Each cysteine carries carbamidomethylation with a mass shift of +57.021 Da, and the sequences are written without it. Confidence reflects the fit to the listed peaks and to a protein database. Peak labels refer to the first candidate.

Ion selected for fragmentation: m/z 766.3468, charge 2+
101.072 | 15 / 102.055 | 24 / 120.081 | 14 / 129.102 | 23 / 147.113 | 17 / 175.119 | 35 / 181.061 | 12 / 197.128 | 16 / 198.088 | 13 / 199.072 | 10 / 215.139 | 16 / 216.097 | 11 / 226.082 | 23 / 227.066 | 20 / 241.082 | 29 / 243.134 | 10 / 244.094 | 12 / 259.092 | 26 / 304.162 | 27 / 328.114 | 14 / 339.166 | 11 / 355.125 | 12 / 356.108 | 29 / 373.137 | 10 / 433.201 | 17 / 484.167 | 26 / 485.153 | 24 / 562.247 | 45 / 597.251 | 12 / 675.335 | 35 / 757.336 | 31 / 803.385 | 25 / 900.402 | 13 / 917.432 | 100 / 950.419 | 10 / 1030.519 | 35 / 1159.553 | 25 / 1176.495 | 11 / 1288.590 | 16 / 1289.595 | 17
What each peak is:
a1	101.072
E immonium	102.055
y1	175.119
EI-CO internal	215.139
a2	216.097
b2-H2O	226.082
b2-NH3	227.066
EE-H2O internal	241.082
EI internal	243.134
b2	244.094
EE internal	259.092
y2	304.162
b3-H2O	355.125
b3-NH3	356.108
b3	373.137
y3	433.201
b4-H2O	484.167
b4-NH3	485.153
y4	562.247
b5-H2O	597.251
y5	675.335
precursor-H2O(2+)	757.336
y6	803.385
y7-NH3	900.402
y7	917.432
y8	1030.519
y9	1159.553
y10	1288.590
y10 isotope	1289.595
Plausible peptides:
1) QDEEINQIEEER: 0.99
Explained intensity: 83% | Protein's organism: Homo sapiens | Precursor neutral mass: 1530.679 Da

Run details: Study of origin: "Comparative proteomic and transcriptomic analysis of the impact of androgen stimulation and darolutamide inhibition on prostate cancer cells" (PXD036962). The sample was prepared from Homo sapiens. The sample: strain: VCaP; material: prostate cancer cell line. Proteolytic enzyme: trypsin. Peptides were fragmented with HCD and the spectra were recorded on Q Exactive Plus.